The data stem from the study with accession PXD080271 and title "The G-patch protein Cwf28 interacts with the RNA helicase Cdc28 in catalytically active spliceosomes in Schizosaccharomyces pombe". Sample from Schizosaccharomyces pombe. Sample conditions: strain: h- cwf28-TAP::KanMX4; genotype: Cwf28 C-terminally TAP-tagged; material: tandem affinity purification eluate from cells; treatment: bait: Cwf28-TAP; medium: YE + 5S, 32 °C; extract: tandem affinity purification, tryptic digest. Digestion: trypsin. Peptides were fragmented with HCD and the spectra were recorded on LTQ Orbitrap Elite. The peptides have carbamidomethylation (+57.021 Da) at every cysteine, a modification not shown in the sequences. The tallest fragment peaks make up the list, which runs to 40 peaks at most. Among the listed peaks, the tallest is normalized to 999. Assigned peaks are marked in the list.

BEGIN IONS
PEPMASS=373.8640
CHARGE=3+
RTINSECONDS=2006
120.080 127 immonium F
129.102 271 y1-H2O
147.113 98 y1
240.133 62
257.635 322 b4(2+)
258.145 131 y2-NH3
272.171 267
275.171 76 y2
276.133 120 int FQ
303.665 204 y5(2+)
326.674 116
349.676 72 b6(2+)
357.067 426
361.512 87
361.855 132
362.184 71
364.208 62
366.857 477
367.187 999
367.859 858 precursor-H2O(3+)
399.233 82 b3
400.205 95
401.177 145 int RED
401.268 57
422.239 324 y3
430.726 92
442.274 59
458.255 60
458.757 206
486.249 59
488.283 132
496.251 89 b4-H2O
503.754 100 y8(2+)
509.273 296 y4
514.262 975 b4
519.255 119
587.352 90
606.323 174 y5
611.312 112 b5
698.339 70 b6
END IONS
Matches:
#1 IREDPSFQK (99%)
PTMs: none; Formula: C49H78N14O16; Observed mass: 1118.570 Da